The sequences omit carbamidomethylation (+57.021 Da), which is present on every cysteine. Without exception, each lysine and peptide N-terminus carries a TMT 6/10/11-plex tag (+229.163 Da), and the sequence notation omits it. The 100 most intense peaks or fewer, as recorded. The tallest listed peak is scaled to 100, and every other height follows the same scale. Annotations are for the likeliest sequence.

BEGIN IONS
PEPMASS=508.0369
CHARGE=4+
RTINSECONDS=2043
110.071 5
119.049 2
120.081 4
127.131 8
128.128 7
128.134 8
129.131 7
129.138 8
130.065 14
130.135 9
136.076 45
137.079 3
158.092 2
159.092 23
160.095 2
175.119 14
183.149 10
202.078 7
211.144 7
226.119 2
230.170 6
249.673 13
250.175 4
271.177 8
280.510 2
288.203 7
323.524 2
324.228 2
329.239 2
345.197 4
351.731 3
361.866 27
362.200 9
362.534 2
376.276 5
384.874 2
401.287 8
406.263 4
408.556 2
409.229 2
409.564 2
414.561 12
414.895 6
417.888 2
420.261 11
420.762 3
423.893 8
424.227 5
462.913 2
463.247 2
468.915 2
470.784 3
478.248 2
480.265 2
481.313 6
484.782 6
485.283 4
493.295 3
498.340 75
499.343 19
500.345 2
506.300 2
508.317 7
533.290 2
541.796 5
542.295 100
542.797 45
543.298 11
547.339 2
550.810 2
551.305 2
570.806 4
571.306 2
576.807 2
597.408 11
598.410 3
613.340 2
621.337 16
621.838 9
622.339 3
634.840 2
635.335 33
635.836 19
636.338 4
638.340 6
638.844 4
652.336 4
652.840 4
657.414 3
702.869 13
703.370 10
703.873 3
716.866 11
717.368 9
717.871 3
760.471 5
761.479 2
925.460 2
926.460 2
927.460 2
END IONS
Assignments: 110.07 imm. H, 127.13 reporter ion, 128.13 reporter ion, 128.13 reporter ion, 129.13 reporter ion, 129.14 reporter ion, 130.14 reporter ion, 136.08 imm. Y, 137.08 imm. Y iso1, 158.09 y1-NH3, 159.09 imm. W, 160.10 imm. W iso1, 175.12 y1, 183.15 int PI-CO, 211.14 int PI, 230.17 whole tag, 249.67 y4++, 250.18 y4++ iso1, 271.18 y2-NH3, 280.51 b3+++, 288.20 y2, 323.52 b4+++, 324.23 int PIL, 345.20 b1, 351.73 b2++, 361.87 b5+++, 362.20 b5+++ iso1, 362.53 b5+++ iso2, 401.29 y3, 420.26 b3++, 420.76 b3++ iso1, 423.89 b6+++, 424.23 b6+++ iso1, 478.25 b7+++, 481.31 y4-NH3, 484.78 b4++, 485.28 b4++ iso1, 498.34 y4, 499.34 y4 iso1, 500.35 y4 iso2, 533.29 b5-H2O++, 542.30 b5++, 542.80 b5++ iso1, 543.30 b5++ iso2, 597.41 y5, 598.41 y5 iso1, 635.34 b6++, 635.84 b6++ iso1, 636.34 b6++ iso2, 716.87 b7++, 717.37 b7++ iso1, 717.87 b7++ iso2, 760.47 y6, 761.48 y6 iso1
Candidates:
1) DKHEDWYVPILR | near certain, 99%
Mods: only the fixed ones
Calculated mass: 2028.1198 Da
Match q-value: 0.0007
Order not shown by the fragments: none

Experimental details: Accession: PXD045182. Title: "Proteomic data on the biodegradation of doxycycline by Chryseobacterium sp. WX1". Taxon: Chryseobacterium sp. P567. The sample: strain: WX1; material: cells; time: 24 h; medium: doxycycline degradation medium. Enzymatic digestion was performed using trypsin. Instrument: Orbitrap Exploris 480; fragmentation: HCD.